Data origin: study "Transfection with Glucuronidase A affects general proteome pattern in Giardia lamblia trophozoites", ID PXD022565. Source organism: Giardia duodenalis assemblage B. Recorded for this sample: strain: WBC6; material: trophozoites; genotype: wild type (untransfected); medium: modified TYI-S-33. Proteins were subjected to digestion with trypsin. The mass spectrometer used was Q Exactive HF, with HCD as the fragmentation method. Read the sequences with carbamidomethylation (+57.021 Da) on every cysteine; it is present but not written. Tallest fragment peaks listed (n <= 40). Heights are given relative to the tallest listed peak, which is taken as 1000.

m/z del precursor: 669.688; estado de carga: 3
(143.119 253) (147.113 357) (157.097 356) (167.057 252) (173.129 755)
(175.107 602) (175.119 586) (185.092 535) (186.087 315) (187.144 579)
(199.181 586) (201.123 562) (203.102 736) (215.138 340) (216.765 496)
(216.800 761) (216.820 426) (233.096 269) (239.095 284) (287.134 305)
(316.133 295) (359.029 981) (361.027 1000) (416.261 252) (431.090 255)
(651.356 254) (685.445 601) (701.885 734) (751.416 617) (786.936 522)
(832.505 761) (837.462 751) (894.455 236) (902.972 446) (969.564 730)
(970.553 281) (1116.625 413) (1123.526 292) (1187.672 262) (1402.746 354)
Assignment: TTMTAVTNAFHFGLVAVAR
Probability correct: 99%
Modified residues: none
Formula: C90H143N25O25S
Monoisotopic mass: 2006.0408 Da
Cleavages seen: 13 of 18
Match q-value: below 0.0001
Order taken from the database: G13-V15, A16-A18
Ions assigned:
- int. VT-28, 173.129
- a_2, 175.107
- y_1, 175.119
- b_2-18, 185.092
- int. NA, 186.087
- int. VT, 201.123
- b_2, 203.102
- int. TM, 233.096
- int. TNA, 287.134
- b_3-18, 316.133
- y_4, 416.261
- y_12^2, 651.356
- y_7, 685.445
- y_13^2, 701.885
- y_14^2, 751.416
- y_15^2, 786.936
- y_8, 832.505
- y_16^2, 837.462
- y_17-17^2, 894.455
- y_17^2, 902.972
- y_9, 969.564
- y_10, 1116.625
- y_11, 1187.672
- y_13, 1402.746